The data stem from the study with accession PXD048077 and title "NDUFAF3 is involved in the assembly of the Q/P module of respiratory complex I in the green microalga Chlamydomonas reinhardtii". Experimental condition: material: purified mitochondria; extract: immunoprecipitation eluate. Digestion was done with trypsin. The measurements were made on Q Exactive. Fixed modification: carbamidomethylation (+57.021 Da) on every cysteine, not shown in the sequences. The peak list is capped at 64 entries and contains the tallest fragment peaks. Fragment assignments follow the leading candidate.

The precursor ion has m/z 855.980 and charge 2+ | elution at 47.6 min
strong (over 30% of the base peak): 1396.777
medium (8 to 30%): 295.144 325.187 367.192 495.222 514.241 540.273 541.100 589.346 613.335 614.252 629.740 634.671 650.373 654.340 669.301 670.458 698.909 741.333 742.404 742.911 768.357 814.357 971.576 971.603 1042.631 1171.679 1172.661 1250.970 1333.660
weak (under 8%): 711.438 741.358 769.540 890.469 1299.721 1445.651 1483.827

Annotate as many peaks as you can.
1396.78	y13
1171.68	y11
670.46	y6
650.37	y12^2+
971.58	y9
540.27	b6
1042.63	y10
742.40	y14^2+
769.54	y7
1299.72	y12
1483.83	y14

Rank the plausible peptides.
GAVSPQEADSVLLLVGR [99%]

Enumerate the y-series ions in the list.
y6, y7, y9, y10, y11, y12, y13 and y14.